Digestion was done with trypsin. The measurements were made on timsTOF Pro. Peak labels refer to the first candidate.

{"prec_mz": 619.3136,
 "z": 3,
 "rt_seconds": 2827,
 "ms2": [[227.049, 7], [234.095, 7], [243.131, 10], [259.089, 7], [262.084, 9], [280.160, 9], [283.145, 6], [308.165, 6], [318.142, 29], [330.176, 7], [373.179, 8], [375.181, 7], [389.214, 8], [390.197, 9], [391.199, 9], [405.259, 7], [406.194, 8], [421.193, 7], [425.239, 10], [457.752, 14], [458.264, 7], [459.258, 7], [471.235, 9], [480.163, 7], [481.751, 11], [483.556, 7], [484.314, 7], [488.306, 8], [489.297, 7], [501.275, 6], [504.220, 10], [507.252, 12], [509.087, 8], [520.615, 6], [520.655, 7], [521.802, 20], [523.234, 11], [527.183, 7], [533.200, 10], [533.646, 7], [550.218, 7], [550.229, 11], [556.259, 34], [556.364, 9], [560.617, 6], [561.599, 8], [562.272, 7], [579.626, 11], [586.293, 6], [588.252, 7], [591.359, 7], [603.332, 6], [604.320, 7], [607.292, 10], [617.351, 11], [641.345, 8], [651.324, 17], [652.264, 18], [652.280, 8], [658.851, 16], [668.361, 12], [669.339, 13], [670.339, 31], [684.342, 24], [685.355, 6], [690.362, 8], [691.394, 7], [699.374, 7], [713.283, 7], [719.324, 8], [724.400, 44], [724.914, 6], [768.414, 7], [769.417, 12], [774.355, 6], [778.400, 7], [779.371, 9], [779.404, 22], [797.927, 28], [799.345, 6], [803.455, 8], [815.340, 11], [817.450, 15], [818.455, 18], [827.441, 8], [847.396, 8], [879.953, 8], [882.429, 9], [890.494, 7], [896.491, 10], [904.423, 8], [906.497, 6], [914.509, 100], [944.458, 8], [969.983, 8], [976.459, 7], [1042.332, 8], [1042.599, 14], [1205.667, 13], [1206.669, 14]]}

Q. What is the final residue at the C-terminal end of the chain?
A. The residue is lysine (K).

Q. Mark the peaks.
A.
- 488.31: y4
- 617.35: y5 +E
- 817.45: y7 +TV
- 914.51: y8 +P
- 457.75: y8++
- 1042.60: y9 +K
- 521.80: y9++
- 1205.67: y10 +Y
- 603.33: y10++
- 724.40: y12++ +LE
- 797.93: y13++ +F
- 262.08: b2 +TC(cam)
- 699.37: y6-NH3
- 896.49: y8-H2O
- 658.85: y11-H2O++
- 504.22: b4-H2O
- 389.21: int(YKP)
- 390.20: int(FLE)
- 406.19: int(LEY)
- 550.23: int(C(cam)FLE)
- 556.26: int(PTVEE)
- 669.34: int(PTVEEI)
- 1206.67: y10 M+1

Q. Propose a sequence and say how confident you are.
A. TC(cam)FLEYKPTVEEIVK
Confidence: 0.99

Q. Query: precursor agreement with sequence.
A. Calculated m/z: 619.3219; error: -13.3 ppm.

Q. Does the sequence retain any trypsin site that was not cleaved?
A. Count: 0.